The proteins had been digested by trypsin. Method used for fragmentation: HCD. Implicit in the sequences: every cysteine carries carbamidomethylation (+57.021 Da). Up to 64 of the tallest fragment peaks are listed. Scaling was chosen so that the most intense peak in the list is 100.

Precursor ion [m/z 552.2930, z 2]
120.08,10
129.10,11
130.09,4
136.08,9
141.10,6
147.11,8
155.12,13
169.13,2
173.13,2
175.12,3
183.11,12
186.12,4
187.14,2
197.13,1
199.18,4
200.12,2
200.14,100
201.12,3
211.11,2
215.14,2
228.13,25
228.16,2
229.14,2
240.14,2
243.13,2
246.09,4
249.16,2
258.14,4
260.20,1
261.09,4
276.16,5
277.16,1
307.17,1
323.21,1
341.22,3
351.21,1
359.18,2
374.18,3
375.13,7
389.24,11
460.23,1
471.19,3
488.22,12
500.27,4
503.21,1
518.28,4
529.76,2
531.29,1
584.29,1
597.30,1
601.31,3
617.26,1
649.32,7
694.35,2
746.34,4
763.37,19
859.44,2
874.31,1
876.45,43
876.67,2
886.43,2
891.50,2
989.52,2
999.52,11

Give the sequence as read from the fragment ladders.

From precursor m/z 552.2930 and charge 2+, the neutral mass comes to 1102.571 Da.

y ladder, read from the C-terminal end, beginning with water plus a proton (19.018):
y1 147.11: +128.09 = K
y2 276.16: +129.05 = E
y3 389.24: +113.08 = L/I
y4 518.28: +129.04 = E
y5 649.32: +131.04 = M
y6 763.37: +114.05 = N
y7 876.45: +113.08 = L/I
Step from the last y ion to MH+: 227.13 = perhaps A + R, or L/I + N, or Q + V (order unknown)

The b ions, taken from the N-terminus, build up from a proton (1.007):
b2 228.13: +227.12 = perhaps A + R, or L/I + N, or Q + V (order unknown)
b3 341.22: +113.09 = L/I

These singly charged ions give only part of the sequence: [gap 227.12]LNMELEK. L is written for L/I.

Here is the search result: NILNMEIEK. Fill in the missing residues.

Gap 227.12 -> NI (227.127)
The peptide's calculated mass is 1102.569 Da.

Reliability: 99%
Peaks accounted for:
mz,ion
147.11,y1
276.16,y2
389.24,y3
518.28,y4
649.32,y5
763.37,y6
876.45,y7
228.13,b2
341.22,b3
129.10,y1-18
130.09,y1-17
258.14,y2-18
500.27,y4-18
746.34,y6-17
211.11,b2-17
323.21,b3-18
200.14,a2
215.14,int EI-28
243.13,int EI
246.09,int NM
261.09,int ME
359.18,int LNM
374.18,int MEI
375.13,int NME
488.22,int LNME
503.21,int MEIE